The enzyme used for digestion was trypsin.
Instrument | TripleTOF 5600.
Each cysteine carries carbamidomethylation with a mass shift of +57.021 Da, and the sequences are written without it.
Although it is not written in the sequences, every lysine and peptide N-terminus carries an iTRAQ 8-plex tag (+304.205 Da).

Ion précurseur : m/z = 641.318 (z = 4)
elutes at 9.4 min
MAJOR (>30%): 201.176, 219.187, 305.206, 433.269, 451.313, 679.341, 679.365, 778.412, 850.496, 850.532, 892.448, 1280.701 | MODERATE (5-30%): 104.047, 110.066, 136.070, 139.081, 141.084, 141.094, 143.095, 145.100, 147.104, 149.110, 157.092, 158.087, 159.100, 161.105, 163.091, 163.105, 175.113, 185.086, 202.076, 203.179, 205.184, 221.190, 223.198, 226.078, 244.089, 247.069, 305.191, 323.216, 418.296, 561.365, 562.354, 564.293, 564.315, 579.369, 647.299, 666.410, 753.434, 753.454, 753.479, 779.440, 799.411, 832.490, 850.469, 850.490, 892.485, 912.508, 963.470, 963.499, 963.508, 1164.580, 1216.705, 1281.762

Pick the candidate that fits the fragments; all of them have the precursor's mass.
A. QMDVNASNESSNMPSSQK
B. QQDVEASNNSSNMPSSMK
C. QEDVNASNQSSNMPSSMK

Answer: A
Matching the b and y ions to the spectrum gives 12 for A, 2 for B and 2 for C.

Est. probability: 99%
Peak labels: 433.269 b1; 451.313 y1; 561.365 y2-H2O; 562.354 y2-NH3; 564.315 b2; 579.369 y2; 666.410 y3; 679.341 b3; 753.434 y4; 778.412 b4; 832.490 y5-H2O; 850.496 y5; 892.448 b5; 963.499 b6; 963.508 y6-H2O; 1164.580 b8